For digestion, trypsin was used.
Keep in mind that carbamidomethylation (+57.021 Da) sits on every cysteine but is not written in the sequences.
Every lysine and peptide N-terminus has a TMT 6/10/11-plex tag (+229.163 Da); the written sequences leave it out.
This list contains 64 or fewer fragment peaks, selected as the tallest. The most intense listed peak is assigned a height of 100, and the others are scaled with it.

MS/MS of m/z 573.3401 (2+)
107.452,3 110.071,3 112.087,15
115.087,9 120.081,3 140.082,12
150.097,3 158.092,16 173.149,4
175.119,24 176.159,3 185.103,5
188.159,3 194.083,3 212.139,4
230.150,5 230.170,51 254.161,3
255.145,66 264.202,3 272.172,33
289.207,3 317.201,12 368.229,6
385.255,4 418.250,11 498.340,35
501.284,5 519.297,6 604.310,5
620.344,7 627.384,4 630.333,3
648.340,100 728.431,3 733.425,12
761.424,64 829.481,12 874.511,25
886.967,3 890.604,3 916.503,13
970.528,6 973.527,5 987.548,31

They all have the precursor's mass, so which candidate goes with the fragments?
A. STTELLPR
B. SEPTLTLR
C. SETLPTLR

STTELLPR, listed as A.

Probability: 99%
What each peak is:
648.340 → b4
255.145 → y2-17
761.424 → b5
230.170 → whole tag
498.340 → y4
272.172 → y2
874.511 → b6
175.119 → y1
158.092 → y1-17
112.087 → immonium R-17
829.481 → y7
733.425 → a5
317.201 → b1
418.250 → b2
620.344 → a4
368.229 → y3-17
519.297 → b3
501.284 → b3-18
385.255 → y3
627.384 → y5
289.207 → a1
630.333 → b4-18
254.161 → y2-18
728.431 → y6